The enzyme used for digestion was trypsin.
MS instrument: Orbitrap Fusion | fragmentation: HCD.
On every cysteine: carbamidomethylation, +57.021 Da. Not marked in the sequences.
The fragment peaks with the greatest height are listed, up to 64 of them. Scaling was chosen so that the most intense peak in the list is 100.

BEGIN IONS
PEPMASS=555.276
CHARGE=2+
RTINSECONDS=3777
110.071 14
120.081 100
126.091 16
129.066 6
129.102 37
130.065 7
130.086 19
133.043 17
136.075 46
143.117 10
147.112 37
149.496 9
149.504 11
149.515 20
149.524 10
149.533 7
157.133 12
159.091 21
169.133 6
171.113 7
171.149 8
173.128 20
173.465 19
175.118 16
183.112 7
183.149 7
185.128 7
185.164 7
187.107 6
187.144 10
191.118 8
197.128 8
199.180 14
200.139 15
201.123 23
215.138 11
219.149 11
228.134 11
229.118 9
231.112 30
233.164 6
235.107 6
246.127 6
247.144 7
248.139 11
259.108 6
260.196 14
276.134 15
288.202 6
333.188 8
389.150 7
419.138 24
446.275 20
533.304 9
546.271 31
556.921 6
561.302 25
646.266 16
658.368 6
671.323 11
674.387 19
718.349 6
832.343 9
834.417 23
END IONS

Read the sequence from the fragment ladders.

Precursor m/z 555.276, charge 2+, neutral mass 1108.537 Da.

y series, reading in from the C-terminus, initial value water plus a proton (19.018):
y1 147.112: +128.094 = K
y2 260.196: +113.084 = L/I
y3 446.275: +186.079 = W
y4 561.302: +115.027 = D
y5 674.387: +113.085 = L/I
y6 834.417: +160.030 = C(+57.02)
Step from the last y ion to MH+: 275.13 = a gap (could be F + Q, or K + M(+15.99), in either order)

Combined: [275.13]CLDWLK. These steps give only the mass of each gap. Any L could be I.

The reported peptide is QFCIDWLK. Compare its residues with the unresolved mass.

Gap 275.13 -> QF (275.127)
Whole peptide: calculated 1108.538 Da, measured 1108.537.

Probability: 99%
Annotation: 147.112 [y1], 260.196 [y2], 446.275 [y3], 561.302 [y4], 674.387 [y5], 834.417 [y6], 276.134 [b2], 129.102 [y1-H2O], 130.086 [y1-NH3], 259.108 [b2-NH3], 419.138 [b3-NH3], 646.266 [b5-H2O], 832.343 [b6-H2O], 248.139 [a2], 546.271 [prec-H2O^2], 201.123 [internal-ID-CO], 229.118 [internal-ID], 389.150 [internal-CID], 120.081 [imm F], 133.043 [imm C(cam)], 159.091 [imm W]